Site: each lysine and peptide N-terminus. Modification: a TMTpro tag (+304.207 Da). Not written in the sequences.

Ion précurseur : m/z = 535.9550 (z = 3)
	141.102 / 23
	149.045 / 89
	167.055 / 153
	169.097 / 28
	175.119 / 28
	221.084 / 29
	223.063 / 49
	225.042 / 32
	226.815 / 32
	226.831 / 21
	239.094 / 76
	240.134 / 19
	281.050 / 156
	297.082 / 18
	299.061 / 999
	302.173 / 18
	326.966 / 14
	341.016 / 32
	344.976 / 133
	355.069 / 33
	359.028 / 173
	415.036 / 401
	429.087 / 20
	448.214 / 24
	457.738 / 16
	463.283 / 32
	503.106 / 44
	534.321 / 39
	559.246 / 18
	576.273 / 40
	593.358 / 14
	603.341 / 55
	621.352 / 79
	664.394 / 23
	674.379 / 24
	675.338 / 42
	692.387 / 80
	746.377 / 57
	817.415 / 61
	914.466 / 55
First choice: GTASAPAAVQTGDR
Posterior probability: 0.99
Close rivals: none in contention
Elemental formula: C60[13C]7H113N19[15N]2O24
Matched intensity: 21%
Backbone bonds with an ion: 10 of 13
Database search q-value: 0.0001
Protein match: Cell wall surface anchor family protein (Bd2439, Q6MKF5)
Location: 874-887
Neutral mass: 1604.843 Da
Peak labels: 175.119 -> y1, 448.214 -> y4, 457.738 -> y9++, 463.283 -> b2, 534.321 -> b3, 559.246 -> y5-NH3, 576.273 -> y5, 593.358 -> a4, 603.341 -> b4-H2O, 621.352 -> b4, 664.394 -> a5, 674.379 -> b5-H2O, 675.338 -> y6, 692.387 -> b5, 746.377 -> y7, 817.415 -> y8, 914.466 -> y9

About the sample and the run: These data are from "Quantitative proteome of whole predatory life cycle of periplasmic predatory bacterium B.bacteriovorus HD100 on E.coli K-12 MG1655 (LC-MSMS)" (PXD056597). Species: Bdellovibrio bacteriovorus HD100. Sample details: strain: HD100 and K-12 MG1655; material: cell pellet; genotype: wild type; medium: Ca/HEPES buffer. The sample was digested using trypsin. Spectra were acquired on Orbitrap Fusion Lumos.